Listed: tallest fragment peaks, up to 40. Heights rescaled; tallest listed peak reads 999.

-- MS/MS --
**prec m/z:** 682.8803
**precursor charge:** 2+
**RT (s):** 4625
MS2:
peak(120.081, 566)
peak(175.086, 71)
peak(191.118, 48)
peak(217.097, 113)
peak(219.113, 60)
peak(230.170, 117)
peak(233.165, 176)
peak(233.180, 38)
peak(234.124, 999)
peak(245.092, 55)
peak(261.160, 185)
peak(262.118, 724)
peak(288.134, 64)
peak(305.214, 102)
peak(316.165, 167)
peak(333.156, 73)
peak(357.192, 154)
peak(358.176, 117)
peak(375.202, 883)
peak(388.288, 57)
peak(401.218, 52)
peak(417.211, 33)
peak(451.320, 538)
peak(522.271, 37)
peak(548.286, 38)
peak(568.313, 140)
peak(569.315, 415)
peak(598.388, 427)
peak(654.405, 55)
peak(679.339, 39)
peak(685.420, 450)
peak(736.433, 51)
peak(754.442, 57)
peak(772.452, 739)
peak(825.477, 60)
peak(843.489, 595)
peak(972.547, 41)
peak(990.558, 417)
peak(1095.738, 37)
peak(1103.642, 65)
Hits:
1. NFLFASSFK[TMTpro] (0.99)
Modified residues: a TMTpro tag on K9; Precursor mass error: -0.0 ppm; Share of listed intensity explained: 83%; Bond coverage: 7 of 8; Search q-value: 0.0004; Protein: Leucine-rich glioma-inactivated protein 1 (Lgi1, Q8K4Y5); Measured neutral mass: 1363.746 Da; Residues whose order the peaks leave open: N1-F2
Explained peaks: immonium F 120.081, int(FA-CO) 191.118, int(FA) 219.113, int(FL-CO) 233.165, a2 234.124, b2-NH3 245.092, int(FL) 261.160, b2 262.118, intact tag 305.214, b3-H2O 357.192, b3-NH3 358.176, b3 375.202, y1 451.320, b4 522.271, y2 598.388, y3 685.420, y4-H2O 754.442, y4 772.452, y5-H2O 825.477, y5 843.489, y6-H2O 972.547, y6 990.558, y7 1103.642

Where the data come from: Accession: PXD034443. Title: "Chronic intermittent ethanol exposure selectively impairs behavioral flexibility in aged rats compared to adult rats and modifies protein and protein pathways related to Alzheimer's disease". The sample was obtained from Rattus norvegicus. Conditions of this sample: material: hippocampus; time: young adult (8 weeks old at start); tmt mix: ethanol gavage and water gavage rats; fraction: 15. Cleavage enzyme: trypsin. Instrument = Q Exactive HF.